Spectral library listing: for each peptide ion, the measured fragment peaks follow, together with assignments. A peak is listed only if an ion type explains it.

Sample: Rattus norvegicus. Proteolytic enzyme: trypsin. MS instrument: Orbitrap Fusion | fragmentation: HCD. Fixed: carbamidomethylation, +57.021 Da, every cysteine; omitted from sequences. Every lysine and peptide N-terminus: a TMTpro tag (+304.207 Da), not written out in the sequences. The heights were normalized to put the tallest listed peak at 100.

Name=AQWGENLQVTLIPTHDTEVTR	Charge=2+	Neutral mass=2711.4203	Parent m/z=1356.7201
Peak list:
- (175.12 15.2) <y1>
- (276.17 4.6) <y2>
- (305.21 22.7) <tag ion>
- (348.26 14.9) <a1>
- (358.21 4.1) <y3-NH3>
- (375.23 13.3) <y3>
- (376.25 57.9) <b1>
- (451.19 5.6) <int. PTHD>
- (476.32 9.2) <a2>
- (483.18 4.6) <int. HDTE>
- (504.28 4.2) <y4>
- (504.31 61.6) <b2>
- (605.32 58.3) <y5>
- (662.39 14.1) <a3>
- (681.29 4.8) <int. PTHDTE>
- (690.39 21.2) <b3>
- (720.35 12.3) <y6>
- (747.41 12.1) <b4>
- (848.46 8.9) <a5>
- (857.41 8.9) <y7>
- (876.45 17.5) <b5>
- (962.50 3.9) <a6>
- (990.50 23.4) <b6>
- (1037.50 6.6) <y9-H2O>
- (1055.51 100.0) <y9>
- (1075.59 5.5) <a7>
- (1103.58 10.5) <b7>
- (1104.58 11.3) <b7 isotope>
- (1168.59 13.6) <y10>
- (1231.64 13.7) <b8>
- (1281.68 5.9) <y11>
- (1282.68 8.4) <y11 isotope>
- (1330.71 7.4) <b9>
- (1382.72 9.6) <y12>
- (1383.73 13.6) <y12 isotope>
- (1431.74 4.7) <b10>
- (1432.76 6.0) <b10 isotope>
- (1544.84 4.0) <b11>
- (1545.84 4.2) <b11 isotope>
Confidence: very high, 99%

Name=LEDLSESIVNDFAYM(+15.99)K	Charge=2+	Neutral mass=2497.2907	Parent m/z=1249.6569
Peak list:
- (305.21 50.7) <tag ion>
- (329.15 7.8) <int. VND>
- (390.30 26.1) <a1>
- (418.30 46.5) <b1>
- (451.32 65.8) <y1>
- (519.35 8.0) <a2>
- (534.36 45.2) <y2-CH4SO>
- (547.34 29.9) <b2>
- (598.35 19.1) <y2>
- (662.37 100.0) <b3>
- (697.42 42.3) <y3-CH4SO>
- (747.46 4.9) <a4>
- (761.42 19.3) <y3>
- (768.46 26.4) <y4-CH4SO>
- (775.45 36.1) <b4>
- (832.46 12.4) <y4>
- (834.49 4.7) <a5>
- (844.47 4.0) <b5-H2O>
- (862.48 30.7) <b5>
- (915.52 27.9) <y5-CH4SO>
- (963.53 6.7) <a6>
- (973.52 13.0) <b6-H2O>
- (979.52 12.0) <y5>
- (991.53 32.6) <b6>
- (1030.55 7.5) <y6-CH4SO>
- (1050.56 8.4) <a7>
- (1060.55 22.7) <b7-H2O>
- (1078.56 38.7) <b7>
- (1094.55 4.4) <y6>
- (1144.60 19.3) <y7-CH4SO>
- (1163.65 11.1) <a8>
- (1173.63 23.7) <b8-H2O>
- (1191.64 18.0) <b8>
- (1208.59 3.9) <y7>
- (1217.65 26.1) <prec-CH4SO 2+>
- (1243.66 11.7) <y8-CH4SO>
- (1290.71 19.7) <b9>
- (1307.66 4.0) <y8>
- (1404.75 5.3) <b10>
- (1443.78 4.7) <y10-CH4SO>
- (1519.78 11.0) <b11>
- (1666.85 4.3) <b12>
Confidence: very high, 99%

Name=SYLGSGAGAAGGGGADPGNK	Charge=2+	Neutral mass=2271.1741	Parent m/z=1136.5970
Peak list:
- (305.21 19.5) <tag ion>
- (392.25 20.0) <b1>
- (451.32 21.3) <y1>
- (527.31 6.0) <a2>
- (537.30 3.6) <b2-H2O>
- (548.34 2.2) <y2-NH3>
- (555.31 19.3) <b2>
- (565.36 6.4) <y2>
- (622.38 3.5) <y3>
- (640.40 4.9) <a3>
- (668.39 18.1) <b3>
- (719.44 100.0) <y4>
- (725.42 10.0) <b4>
- (812.45 5.8) <b5>
- (834.46 3.5) <y5>
- (869.47 5.0) <b6>
- (870.47 5.0) <b6 isotope>
- (940.51 7.7) <b7>
- (997.53 7.2) <b8>
- (1040.57 3.6) <a9>
- (1068.56 7.0) <b9>
- (1069.57 8.2) <b9 isotope>
- (1133.58 5.0) <y10>
- (1139.60 2.5) <b10>
- (1204.62 2.3) <y11>
- (1205.62 2.3) <y11 isotope>
- (1553.75 5.2) <b16>
Confidence: very high, 99%

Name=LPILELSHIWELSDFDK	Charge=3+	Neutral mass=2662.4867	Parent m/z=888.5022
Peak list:
- (159.09 4.4) <imm(W)>
- (183.15 6.7) <int. PI-CO>
- (197.10 13.6) <int. SH-CO>
- (211.14 4.3) <int. PI>
- (223.16 12.0) <int. HI-CO>
- (225.10 11.0) <int. SH>
- (243.13 11.3) <int. LE>
- (251.15 10.7) <int. HI>
- (300.17 5.1) <int. IW>
- (305.21 30.3) <tag ion>
- (338.18 8.4) <int. LSH>
- (390.30 27.5) <a1>
- (418.30 100.0) <b1>
- (429.21 5.8) <int. IWE>
- (451.32 53.5) <y1>
- (453.27 9.4) <int. PILE>
- (566.35 18.4) <y2>
- (595.37 55.4) <b8-H2O 2+>
- (600.44 7.3) <a3>
- (604.37 34.3) <b8 2+>
- (628.43 51.1) <b3>
- (653.39 5.3) <int. PILELS>
- (660.91 21.1) <b9 2+>
- (713.41 32.5) <y3>
- (741.52 25.6) <b4>
- (753.95 7.7) <b10 2+>
- (818.47 15.8) <b11 2+>
- (828.44 15.7) <y4>
- (870.56 56.4) <b5>
- (915.47 30.0) <y5>
- (983.65 21.5) <b6>
- (1028.56 18.6) <y6>
- (1052.67 36.7) <b7-H2O>
- (1070.68 59.4) <b7>
- (1139.59 5.0) <y7-H2O>
- (1157.60 15.6) <y7>
- (1343.68 29.6) <y8>
Confidence: very high, 99%

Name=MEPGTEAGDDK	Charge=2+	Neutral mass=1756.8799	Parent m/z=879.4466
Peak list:
- (305.21 39.4) <tag ion>
- (385.17 5.0) <int. EPGT>
- (408.26 18.9) <a1>
- (436.26 72.6) <b1>
- (451.32 61.0) <y1>
- (537.30 27.2) <a2>
- (565.30 100.0) <b2>
- (566.35 41.5) <y2>
- (597.30 5.9) <y9 2+>
- (662.35 5.1) <b3>
- (681.37 7.5) <y3>
- (719.37 5.6) <b4>
- (738.40 24.6) <y4>
- (792.43 4.2) <a5>
- (802.41 3.2) <b5-H2O>
- (809.43 24.1) <y5>
- (820.42 10.6) <b5>
- (870.44 8.0) <prec-H2O 2+>
- (921.47 5.2) <a6>
- (938.48 8.2) <y6>
- (949.46 14.2) <b6>
- (1020.50 8.7) <b7>
- (1039.52 5.4) <y7>
- (1077.52 4.0) <b8>
- (1096.54 6.9) <y8>
- (1175.59 5.7) <y9-H2O>
- (1192.55 11.1) <b9>
- (1193.60 50.0) <y9>
- (1304.63 5.5) <y10-H2O>
- (1307.57 8.9) <b10>
- (1322.64 5.6) <y10>
Confidence: very high, 99%